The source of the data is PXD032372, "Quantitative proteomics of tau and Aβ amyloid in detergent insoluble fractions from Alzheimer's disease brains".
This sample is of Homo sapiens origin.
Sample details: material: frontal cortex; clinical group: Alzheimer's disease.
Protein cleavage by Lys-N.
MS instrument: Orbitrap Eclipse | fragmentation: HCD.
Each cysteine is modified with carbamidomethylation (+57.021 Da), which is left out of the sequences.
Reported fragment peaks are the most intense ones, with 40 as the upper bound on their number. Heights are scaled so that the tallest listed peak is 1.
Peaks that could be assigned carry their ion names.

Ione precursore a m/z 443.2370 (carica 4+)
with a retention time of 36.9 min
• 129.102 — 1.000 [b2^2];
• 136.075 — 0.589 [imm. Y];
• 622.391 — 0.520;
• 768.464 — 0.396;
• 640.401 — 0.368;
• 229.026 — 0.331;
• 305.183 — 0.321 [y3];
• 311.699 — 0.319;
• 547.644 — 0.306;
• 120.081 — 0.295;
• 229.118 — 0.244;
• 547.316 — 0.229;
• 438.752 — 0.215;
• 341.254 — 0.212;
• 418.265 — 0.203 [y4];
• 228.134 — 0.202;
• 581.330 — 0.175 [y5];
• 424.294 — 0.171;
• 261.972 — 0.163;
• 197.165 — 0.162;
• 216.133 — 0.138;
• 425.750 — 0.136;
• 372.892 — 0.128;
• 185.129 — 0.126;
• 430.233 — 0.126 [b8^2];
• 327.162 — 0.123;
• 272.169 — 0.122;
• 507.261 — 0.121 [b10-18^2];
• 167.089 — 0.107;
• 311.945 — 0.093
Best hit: KKGLSTEDATSAYISKA (prob. 90%)
Chemical formula: C76H128N20O28
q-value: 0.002
Protein: Acyl-CoA-binding domain-containing protein 7 (ACBD7, Q8N6N7)
Position in protein: 63-79
Taxon: Homo sapiens
Neutral mass: 1768.919 Da
Residues the ladder does not order: G3-D8, A9-A12, S15-A17